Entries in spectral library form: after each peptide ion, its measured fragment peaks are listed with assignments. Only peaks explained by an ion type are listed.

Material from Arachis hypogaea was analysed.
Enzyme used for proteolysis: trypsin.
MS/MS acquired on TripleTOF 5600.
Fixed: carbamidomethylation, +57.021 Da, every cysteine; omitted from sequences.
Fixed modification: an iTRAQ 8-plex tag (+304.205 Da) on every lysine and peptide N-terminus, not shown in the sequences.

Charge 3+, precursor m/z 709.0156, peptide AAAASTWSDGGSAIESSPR
159.09 100 imm W
175.12 36 y1+
272.17 17 y2+
376.25 25 b1+
446.24 49 y4+
447.29 53 b2+
490.33 13 a3+
518.32 90 b3+
557.26 13 y5-H2O+
561.37 12 a4+
575.28 55 y5+
589.36 86 b4+
658.38 41 b5-H2O+
676.39 21 b5+
688.35 43 y6+
759.41 38 y7+
759.43 66 b6-H2O+
846.42 25 y8+
903.44 23 y9+
942.47 20 y10-H2O+
945.50 19 b7-H2O+
960.48 55 y10+
1032.53 17 b8-H2O+
1050.53 15 b8+
1075.49 40 y11+
1145.52 15 y12-NH3+
1162.53 49 y12+
1348.61 23 y13+
Assignment confidence: very high

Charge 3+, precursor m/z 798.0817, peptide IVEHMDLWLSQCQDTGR
110.07 41 imm H
175.12 32 y1+
333.19 25 y3+
418.30 81 b1+
646.41 20 b3+
736.31 16 y6+
783.47 32 b4+
847.34 15 y7-NH3+
864.36 22 y7+
951.39 28 y8+
1029.54 100 b6+
1142.61 31 b7+
1250.54 25 y10+
Assignment confidence: very high

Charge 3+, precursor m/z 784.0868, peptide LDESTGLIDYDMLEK
136.08 65 imm Y
305.21 41 intact tag
418.30 35 b1+
451.33 100 y1+
533.32 75 b2+
562.34 29 y2-H2O+
580.37 23 y2+
662.36 33 b3+
731.39 13 b4-H2O+
824.49 23 y4+
850.45 20 b5+
889.44 27 b6-H2O+
907.45 86 b6+
1020.56 51 b7+
1102.58 13 y6+
1133.64 14 b8+
1248.66 30 b9+
Assignment confidence: very high

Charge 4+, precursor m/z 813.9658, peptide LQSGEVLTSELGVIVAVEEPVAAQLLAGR
232.14 39 y2+
303.18 49 y3+
305.21 29 intact tag
416.26 30 y4+
418.30 49 b1+
498.30 27 y10++
546.36 31 b2+
640.38 29 y6-NH3+
657.41 25 y6+
728.43 29 y7+
799.47 92 y8+
898.55 35 y9+
918.52 100 b6+
995.59 44 y10+
1124.64 54 y11+
1253.68 31 y12+
1423.77 21 y14+
Assignment confidence: very high